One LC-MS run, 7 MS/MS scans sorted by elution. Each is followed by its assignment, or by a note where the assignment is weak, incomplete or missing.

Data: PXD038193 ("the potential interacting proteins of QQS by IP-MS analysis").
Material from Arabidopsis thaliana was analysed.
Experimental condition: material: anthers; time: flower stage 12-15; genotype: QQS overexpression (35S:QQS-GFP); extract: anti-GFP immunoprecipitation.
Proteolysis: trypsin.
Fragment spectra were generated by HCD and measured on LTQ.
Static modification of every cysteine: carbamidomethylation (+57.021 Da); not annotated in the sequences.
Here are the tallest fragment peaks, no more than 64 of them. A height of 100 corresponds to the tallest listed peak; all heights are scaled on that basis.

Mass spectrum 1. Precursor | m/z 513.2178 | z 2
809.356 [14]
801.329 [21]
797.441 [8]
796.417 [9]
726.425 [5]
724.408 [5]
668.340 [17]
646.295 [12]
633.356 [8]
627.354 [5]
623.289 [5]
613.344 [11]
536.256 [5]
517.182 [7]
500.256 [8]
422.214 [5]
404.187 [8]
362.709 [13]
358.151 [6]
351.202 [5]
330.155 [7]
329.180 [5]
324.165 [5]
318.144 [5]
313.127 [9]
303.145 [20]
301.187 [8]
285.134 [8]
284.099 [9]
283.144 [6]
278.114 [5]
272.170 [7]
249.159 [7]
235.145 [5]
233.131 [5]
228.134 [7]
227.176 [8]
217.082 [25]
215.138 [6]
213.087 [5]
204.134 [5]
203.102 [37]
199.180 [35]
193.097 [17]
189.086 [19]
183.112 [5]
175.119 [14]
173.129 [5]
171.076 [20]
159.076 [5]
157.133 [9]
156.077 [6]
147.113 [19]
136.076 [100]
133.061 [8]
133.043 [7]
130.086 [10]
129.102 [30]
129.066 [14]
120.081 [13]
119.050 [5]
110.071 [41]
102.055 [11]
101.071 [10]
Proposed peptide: TDYNQTHF
Match probability: 0.70
Fragment matches:
809.356 [14] "y(6)"
801.329 [21] "n/a"
797.441 [8] "n/a"
796.417 [9] "n/a"
726.425 [5] "n/a"
724.408 [5] "n/a"
668.340 [17] "n/a"
646.295 [12] "y(5)"
633.356 [8] "n/a"
627.354 [5] "n/a"
623.289 [5] "n/a"
613.344 [11] "n/a"
536.256 [5] "n/a"
517.182 [7] "n/a"
500.256 [8] "n/a"
422.214 [5] "n/a"
404.187 [8] "n/a"
362.709 [13] "n/a"
358.151 [6] "n/a"
351.202 [5] "n/a"
330.155 [7] "n/a"
329.180 [5] "n/a"
324.165 [5] "n/a"
318.144 [5] "n/a"
313.127 [9] "n/a"
303.145 [20] "y(2)"
301.187 [8] "n/a"
285.134 [8] "y(2)-18"
284.099 [9] "n/a"
283.144 [6] "n/a"
278.114 [5] "n/a"
272.170 [7] "n/a"
249.159 [7] "n/a"
235.145 [5] "n/a"
233.131 [5] "n/a"
228.134 [7] "n/a"
227.176 [8] "n/a"
217.082 [25] "b(2)"
215.138 [6] "n/a"
213.087 [5] "n/a"
204.134 [5] "n/a"
203.102 [37] "n/a"
199.180 [35] "n/a"
193.097 [17] "n/a"
189.086 [19] "a(2)"
183.112 [5] "n/a"
175.119 [14] "n/a"
173.129 [5] "n/a"
171.076 [20] "n/a"
159.076 [5] "n/a"
157.133 [9] "n/a"
156.077 [6] "n/a"
147.113 [19] "n/a"
136.076 [100] "Imm-Y"
133.061 [8] "n/a"
133.043 [7] "n/a"
130.086 [10] "n/a"
129.102 [30] "n/a"
129.066 [14] "n/a"
120.081 [13] "Imm-F"
119.050 [5] "n/a"
110.071 [41] "Imm-H"
102.055 [11] "n/a"
101.071 [10] "Imm-Q"

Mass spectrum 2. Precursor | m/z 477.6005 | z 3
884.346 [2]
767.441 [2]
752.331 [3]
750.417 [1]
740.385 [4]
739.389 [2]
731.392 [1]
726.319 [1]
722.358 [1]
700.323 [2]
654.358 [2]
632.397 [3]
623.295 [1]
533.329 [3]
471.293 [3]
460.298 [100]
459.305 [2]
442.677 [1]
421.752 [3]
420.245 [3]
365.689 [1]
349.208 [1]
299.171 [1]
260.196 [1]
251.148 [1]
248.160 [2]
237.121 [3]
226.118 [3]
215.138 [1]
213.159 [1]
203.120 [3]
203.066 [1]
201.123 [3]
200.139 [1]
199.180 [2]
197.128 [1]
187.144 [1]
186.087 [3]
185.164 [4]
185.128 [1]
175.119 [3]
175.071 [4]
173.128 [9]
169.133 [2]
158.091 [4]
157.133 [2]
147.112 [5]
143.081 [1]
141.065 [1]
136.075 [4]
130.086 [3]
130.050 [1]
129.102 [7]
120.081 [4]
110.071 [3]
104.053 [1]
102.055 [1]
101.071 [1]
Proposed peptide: AADKDQAVVLATTK
Match probability: 0.90
Fragment matches:
884.346 [2] "n/a"
767.441 [2] "n/a"
752.331 [3] "n/a"
750.417 [1] "n/a"
740.385 [4] "n/a"
739.389 [2] "n/a"
731.392 [1] "n/a"
726.319 [1] "n/a"
722.358 [1] "n/a"
700.323 [2] "b(7)"
654.358 [2] "n/a"
632.397 [3] "y(6)"
623.295 [1] "n/a"
533.329 [3] "y(5)"
471.293 [3] "n/a"
460.298 [100] "n/a"
459.305 [2] "n/a"
442.677 [1] "n/a"
421.752 [3] "n/a"
420.245 [3] "y(4)"
365.689 [1] "n/a"
349.208 [1] "y(3)"
299.171 [1] "n/a"
260.196 [1] "n/a"
251.148 [1] "n/a"
248.160 [2] "y(2)"
237.121 [3] "n/a"
226.118 [3] "n/a"
215.138 [1] "n/a"
213.159 [1] "n/a"
203.120 [3] "n/a"
203.066 [1] "n/a"
201.123 [3] "n/a"
200.139 [1] "n/a"
199.180 [2] "n/a"
197.128 [1] "n/a"
187.144 [1] "n/a"
186.087 [3] "n/a"
185.164 [4] "n/a"
185.128 [1] "n/a"
175.119 [3] "n/a"
175.071 [4] "n/a"
173.128 [9] "n/a"
169.133 [2] "n/a"
158.091 [4] "n/a"
157.133 [2] "n/a"
147.112 [5] "y(1)"
143.081 [1] "b(2)"
141.065 [1] "n/a"
136.075 [4] "n/a"
130.086 [3] "y(1)-17"
130.050 [1] "n/a"
129.102 [7] "y(1)-18"
120.081 [4] "n/a"
110.071 [3] "n/a"
104.053 [1] "n/a"
102.055 [1] "n/a"
101.071 [1] "Imm-Q"

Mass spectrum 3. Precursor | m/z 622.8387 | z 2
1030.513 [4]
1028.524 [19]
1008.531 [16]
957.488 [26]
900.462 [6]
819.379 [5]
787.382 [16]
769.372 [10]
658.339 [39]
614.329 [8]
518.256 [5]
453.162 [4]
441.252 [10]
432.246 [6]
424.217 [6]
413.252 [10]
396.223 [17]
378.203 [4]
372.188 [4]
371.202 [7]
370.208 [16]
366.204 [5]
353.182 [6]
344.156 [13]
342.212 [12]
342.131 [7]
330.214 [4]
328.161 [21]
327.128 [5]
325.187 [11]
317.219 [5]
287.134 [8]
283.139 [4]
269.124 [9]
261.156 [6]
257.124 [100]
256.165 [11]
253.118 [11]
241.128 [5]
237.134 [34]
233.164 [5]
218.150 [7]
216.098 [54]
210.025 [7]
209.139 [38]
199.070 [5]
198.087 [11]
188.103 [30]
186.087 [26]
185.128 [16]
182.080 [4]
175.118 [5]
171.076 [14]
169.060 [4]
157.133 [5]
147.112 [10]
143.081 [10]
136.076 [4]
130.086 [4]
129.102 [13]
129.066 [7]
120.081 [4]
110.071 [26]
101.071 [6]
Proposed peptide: HVTYLIEQNK
Match probability: 0.80
Fragment matches:
1030.513 [4] "n/a"
1028.524 [19] "n/a"
1008.531 [16] "y(8)"
957.488 [26] "n/a"
900.462 [6] "n/a"
819.379 [5] "n/a"
787.382 [16] "n/a"
769.372 [10] "n/a"
658.339 [39] "n/a"
614.329 [8] "b(5)"
518.256 [5] "y(4)"
453.162 [4] "n/a"
441.252 [10] "n/a"
432.246 [6] "n/a"
424.217 [6] "n/a"
413.252 [10] "n/a"
396.223 [17] "n/a"
378.203 [4] "n/a"
372.188 [4] "y(3)-17"
371.202 [7] "y(3)-18"
370.208 [16] "n/a"
366.204 [5] "n/a"
353.182 [6] "n/a"
344.156 [13] "n/a"
342.212 [12] "n/a"
342.131 [7] "n/a"
330.214 [4] "n/a"
328.161 [21] "n/a"
327.128 [5] "n/a"
325.187 [11] "n/a"
317.219 [5] "n/a"
287.134 [8] "n/a"
283.139 [4] "n/a"
269.124 [9] "n/a"
261.156 [6] "y(2)"
257.124 [100] "n/a"
256.165 [11] "n/a"
253.118 [11] "n/a"
241.128 [5] "n/a"
237.134 [34] "b(2)"
233.164 [5] "n/a"
218.150 [7] "n/a"
216.098 [54] "n/a"
210.025 [7] "n/a"
209.139 [38] "a(2)"
199.070 [5] "n/a"
198.087 [11] "n/a"
188.103 [30] "n/a"
186.087 [26] "n/a"
185.128 [16] "n/a"
182.080 [4] "n/a"
175.118 [5] "n/a"
171.076 [14] "n/a"
169.060 [4] "n/a"
157.133 [5] "n/a"
147.112 [10] "y(1)"
143.081 [10] "n/a"
136.076 [4] "Imm-Y"
130.086 [4] "y(1)-17"
129.102 [13] "y(1)-18"
129.066 [7] "n/a"
120.081 [4] "n/a"
110.071 [26] "Imm-H"
101.071 [6] "Imm-Q"

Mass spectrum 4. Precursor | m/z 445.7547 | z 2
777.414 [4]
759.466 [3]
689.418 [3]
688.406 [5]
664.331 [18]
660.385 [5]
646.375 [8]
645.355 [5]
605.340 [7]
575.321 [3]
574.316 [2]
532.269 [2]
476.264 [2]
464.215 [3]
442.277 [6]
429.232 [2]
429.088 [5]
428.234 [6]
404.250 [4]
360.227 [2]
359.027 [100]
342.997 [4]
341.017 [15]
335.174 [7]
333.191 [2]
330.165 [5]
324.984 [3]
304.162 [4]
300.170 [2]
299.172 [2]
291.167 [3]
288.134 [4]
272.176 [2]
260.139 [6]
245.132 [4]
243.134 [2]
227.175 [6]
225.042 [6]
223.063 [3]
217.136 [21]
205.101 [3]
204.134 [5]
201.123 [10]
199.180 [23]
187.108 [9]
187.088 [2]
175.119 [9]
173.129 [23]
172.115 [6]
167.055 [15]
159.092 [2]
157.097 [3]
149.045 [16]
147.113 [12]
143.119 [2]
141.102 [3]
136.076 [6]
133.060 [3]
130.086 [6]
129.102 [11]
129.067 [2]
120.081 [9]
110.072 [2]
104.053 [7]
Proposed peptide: LLSLEMGK
Match probability: 0.95
Fragment matches:
777.414 [4] "y(7)"
759.466 [3] "n/a"
689.418 [3] "n/a"
688.406 [5] "n/a"
664.331 [18] "y(6)"
660.385 [5] "n/a"
646.375 [8] "n/a"
645.355 [5] "n/a"
605.340 [7] "n/a"
575.321 [3] "n/a"
574.316 [2] "n/a"
532.269 [2] "n/a"
476.264 [2] "n/a"
464.215 [3] "y(4)"
442.277 [6] "n/a"
429.232 [2] "n/a"
429.088 [5] "n/a"
428.234 [6] "n/a"
404.250 [4] "n/a"
360.227 [2] "n/a"
359.027 [100] "n/a"
342.997 [4] "n/a"
341.017 [15] "n/a"
335.174 [7] "y(3)"
333.191 [2] "n/a"
330.165 [5] "internal SLE"
324.984 [3] "n/a"
304.162 [4] "n/a"
300.170 [2] "n/a"
299.172 [2] "n/a"
291.167 [3] "n/a"
288.134 [4] "n/a"
272.176 [2] "n/a"
260.139 [6] "n/a"
245.132 [4] "n/a"
243.134 [2] "n/a"
227.175 [6] "b(2)"
225.042 [6] "n/a"
223.063 [3] "n/a"
217.136 [21] "n/a"
205.101 [3] "n/a"
204.134 [5] "y(2)"
201.123 [10] "n/a"
199.180 [23] "a(2)"
187.108 [9] "y(2)-17"
187.088 [2] "n/a"
175.119 [9] "n/a"
173.129 [23] "n/a"
172.115 [6] "n/a"
167.055 [15] "n/a"
159.092 [2] "n/a"
157.097 [3] "n/a"
149.045 [16] "n/a"
147.113 [12] "y(1)"
143.119 [2] "n/a"
141.102 [3] "n/a"
136.076 [6] "n/a"
133.060 [3] "n/a"
130.086 [6] "y(1)-17"
129.102 [11] "y(1)-18"
129.067 [2] "n/a"
120.081 [9] "n/a"
110.072 [2] "n/a"
104.053 [7] "Imm-M"

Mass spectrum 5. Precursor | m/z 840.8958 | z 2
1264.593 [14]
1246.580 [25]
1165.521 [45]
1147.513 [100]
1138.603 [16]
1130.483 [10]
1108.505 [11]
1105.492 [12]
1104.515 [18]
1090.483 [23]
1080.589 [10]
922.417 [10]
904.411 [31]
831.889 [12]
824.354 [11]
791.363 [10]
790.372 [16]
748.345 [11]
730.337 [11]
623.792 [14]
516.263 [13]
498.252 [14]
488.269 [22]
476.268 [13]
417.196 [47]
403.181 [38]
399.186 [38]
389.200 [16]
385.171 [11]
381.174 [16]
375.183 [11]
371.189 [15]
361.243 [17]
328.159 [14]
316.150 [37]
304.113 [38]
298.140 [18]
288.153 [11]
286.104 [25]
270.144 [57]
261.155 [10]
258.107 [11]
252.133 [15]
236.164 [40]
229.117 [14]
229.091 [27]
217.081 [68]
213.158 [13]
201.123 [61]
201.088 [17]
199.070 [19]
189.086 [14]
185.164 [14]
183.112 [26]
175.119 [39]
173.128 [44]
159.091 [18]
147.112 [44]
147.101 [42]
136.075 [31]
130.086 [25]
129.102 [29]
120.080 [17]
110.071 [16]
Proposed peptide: LSSEVGW[+31.9898]NHYDTIK
Match probability: 0.50
Fragment matches:
1264.593 [14] "y(10)"
1246.580 [25] "y(10)-18"
1165.521 [45] "y(9)"
1147.513 [100] "y(9)-18"
1138.603 [16] "n/a"
1130.483 [10] "n/a"
1108.505 [11] "y(8)"
1105.492 [12] "n/a"
1104.515 [18] "n/a"
1090.483 [23] "y(8)-18"
1080.589 [10] "n/a"
922.417 [10] "n/a"
904.411 [31] "n/a"
831.889 [12] "p-18^2"
824.354 [11] "n/a"
791.363 [10] "b(7)"
790.372 [16] "n/a"
748.345 [11] "n/a"
730.337 [11] "n/a"
623.792 [14] "y(10)-18^2"
516.263 [13] "b(5)"
498.252 [14] "b(5)-18"
488.269 [22] "a(5)"
476.268 [13] "y(4)"
417.196 [47] "b(4)"
403.181 [38] "internal SSEV"
399.186 [38] "b(4)-18"
389.200 [16] "a(4)"
385.171 [11] "n/a"
381.174 [16] "n/a"
375.183 [11] "n/a"
371.189 [15] "n/a"
361.243 [17] "y(3)"
328.159 [14] "n/a"
316.150 [37] "internal SEV"
304.113 [38] "internal SSE"
298.140 [18] "internal SEV-18"
288.153 [11] "b(3)"
286.104 [25] "internal SSE-18"
270.144 [57] "b(3)-18"
261.155 [10] "n/a"
258.107 [11] "n/a"
252.133 [15] "n/a"
236.164 [40] "n/a"
229.117 [14] "internal EV"
229.091 [27] "n/a"
217.081 [68] "internal SE"
213.158 [13] "n/a"
201.123 [61] "b(2)"
201.088 [17] "n/a"
199.070 [19] "internal SE-18"
189.086 [14] "internal SE-28"
185.164 [14] "n/a"
183.112 [26] "b(2)-18"
175.119 [39] "n/a"
173.128 [44] "a(2)"
159.091 [18] "Imm-W"
147.112 [44] "y(1)"
147.101 [42] "n/a"
136.075 [31] "Imm-Y"
130.086 [25] "y(1)-17"
129.102 [29] "y(1)-18"
120.080 [17] "n/a"
110.071 [16] "Imm-H"

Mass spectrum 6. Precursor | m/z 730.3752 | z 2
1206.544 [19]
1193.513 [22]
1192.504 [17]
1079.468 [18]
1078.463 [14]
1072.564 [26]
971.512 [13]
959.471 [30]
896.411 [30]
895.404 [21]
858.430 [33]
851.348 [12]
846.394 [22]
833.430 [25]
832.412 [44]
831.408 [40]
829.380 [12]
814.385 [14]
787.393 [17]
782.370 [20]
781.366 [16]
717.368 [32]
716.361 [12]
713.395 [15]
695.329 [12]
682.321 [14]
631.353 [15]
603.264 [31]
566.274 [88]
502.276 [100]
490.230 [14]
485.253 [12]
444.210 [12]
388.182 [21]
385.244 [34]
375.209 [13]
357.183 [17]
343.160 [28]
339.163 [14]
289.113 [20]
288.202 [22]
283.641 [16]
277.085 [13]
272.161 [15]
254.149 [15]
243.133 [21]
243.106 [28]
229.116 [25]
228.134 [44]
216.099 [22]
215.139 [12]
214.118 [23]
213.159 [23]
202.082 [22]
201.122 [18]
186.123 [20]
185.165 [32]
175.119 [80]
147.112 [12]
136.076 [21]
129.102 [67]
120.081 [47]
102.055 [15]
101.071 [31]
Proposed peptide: LVEM[+15.9949]IAALPDSER
Match probability: 0.90
Fragment matches:
1206.544 [19] "n/a"
1193.513 [22] "n/a"
1192.504 [17] "n/a"
1079.468 [18] "n/a"
1078.463 [14] "n/a"
1072.564 [26] "n/a"
971.512 [13] "y(9)"
959.471 [30] "n/a"
896.411 [30] "n/a"
895.404 [21] "n/a"
858.430 [33] "y(8)"
851.348 [12] "n/a"
846.394 [22] "n/a"
833.430 [25] "n/a"
832.412 [44] "n/a"
831.408 [40] "n/a"
829.380 [12] "n/a"
814.385 [14] "n/a"
787.393 [17] "y(7)"
782.370 [20] "n/a"
781.366 [16] "n/a"
717.368 [32] "n/a"
716.361 [12] "y(6)"
713.395 [15] "n/a"
695.329 [12] "n/a"
682.321 [14] "n/a"
631.353 [15] "n/a"
603.264 [31] "n/a"
566.274 [88] "n/a"
502.276 [100] "n/a"
490.230 [14] "n/a"
485.253 [12] "n/a"
444.210 [12] "n/a"
388.182 [21] "n/a"
385.244 [34] "n/a"
375.209 [13] "n/a"
357.183 [17] "n/a"
343.160 [28] "n/a"
339.163 [14] "n/a"
289.113 [20] "n/a"
288.202 [22] "n/a"
283.641 [16] "n/a"
277.085 [13] "n/a"
272.161 [15] "n/a"
254.149 [15] "n/a"
243.133 [21] "n/a"
243.106 [28] "n/a"
229.116 [25] "n/a"
228.134 [44] "n/a"
216.099 [22] "n/a"
215.139 [12] "n/a"
214.118 [23] "n/a"
213.159 [23] "b(2)"
202.082 [22] "n/a"
201.122 [18] "n/a"
186.123 [20] "n/a"
185.165 [32] "a(2)"
175.119 [80] "y(1)"
147.112 [12] "n/a"
136.076 [21] "n/a"
129.102 [67] "n/a"
120.081 [47] "n/a"
102.055 [15] "Imm-E"
101.071 [31] "n/a"

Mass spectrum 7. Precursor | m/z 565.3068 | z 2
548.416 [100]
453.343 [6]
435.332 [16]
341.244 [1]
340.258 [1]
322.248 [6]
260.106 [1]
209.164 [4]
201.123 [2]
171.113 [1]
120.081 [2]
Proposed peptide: not identified